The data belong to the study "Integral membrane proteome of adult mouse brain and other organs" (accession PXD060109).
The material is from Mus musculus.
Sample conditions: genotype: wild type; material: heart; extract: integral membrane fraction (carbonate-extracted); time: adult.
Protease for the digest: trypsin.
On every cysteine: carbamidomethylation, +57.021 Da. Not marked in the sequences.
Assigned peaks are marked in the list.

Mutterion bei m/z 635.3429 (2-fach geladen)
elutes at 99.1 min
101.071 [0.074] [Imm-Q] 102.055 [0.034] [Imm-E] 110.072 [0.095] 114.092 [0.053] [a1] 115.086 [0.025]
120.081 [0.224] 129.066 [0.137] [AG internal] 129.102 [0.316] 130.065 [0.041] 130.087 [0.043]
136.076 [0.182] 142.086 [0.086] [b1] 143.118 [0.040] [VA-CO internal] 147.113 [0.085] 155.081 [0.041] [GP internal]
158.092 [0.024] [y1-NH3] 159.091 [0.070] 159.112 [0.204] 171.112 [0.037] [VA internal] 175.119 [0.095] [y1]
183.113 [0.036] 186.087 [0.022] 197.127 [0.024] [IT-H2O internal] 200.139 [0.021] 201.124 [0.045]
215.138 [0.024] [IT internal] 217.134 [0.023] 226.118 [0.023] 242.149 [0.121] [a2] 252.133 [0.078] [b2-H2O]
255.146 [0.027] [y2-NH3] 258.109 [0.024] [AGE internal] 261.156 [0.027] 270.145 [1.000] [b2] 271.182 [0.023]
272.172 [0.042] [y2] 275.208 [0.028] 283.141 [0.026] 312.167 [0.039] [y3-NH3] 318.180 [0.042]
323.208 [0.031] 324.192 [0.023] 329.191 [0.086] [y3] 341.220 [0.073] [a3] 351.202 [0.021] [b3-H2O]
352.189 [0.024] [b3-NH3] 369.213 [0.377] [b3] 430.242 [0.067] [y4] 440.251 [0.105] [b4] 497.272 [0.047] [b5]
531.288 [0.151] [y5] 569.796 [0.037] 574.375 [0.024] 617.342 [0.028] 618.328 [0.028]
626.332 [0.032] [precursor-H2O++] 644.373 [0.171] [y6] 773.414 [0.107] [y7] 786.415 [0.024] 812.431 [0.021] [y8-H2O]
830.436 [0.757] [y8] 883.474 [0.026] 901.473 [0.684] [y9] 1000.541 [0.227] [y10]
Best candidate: (+27.99)-LQVAGEITTGPR
Est. probability: 90%
Could also be: none
PTMs: formylation on the N-terminus
Precursor mass error: -1.0 ppm
Explained intensity: 73%
Cleavages seen: 11 of 11
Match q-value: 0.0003
Neutral mass: 1268.671 Da
Order taken from the database: none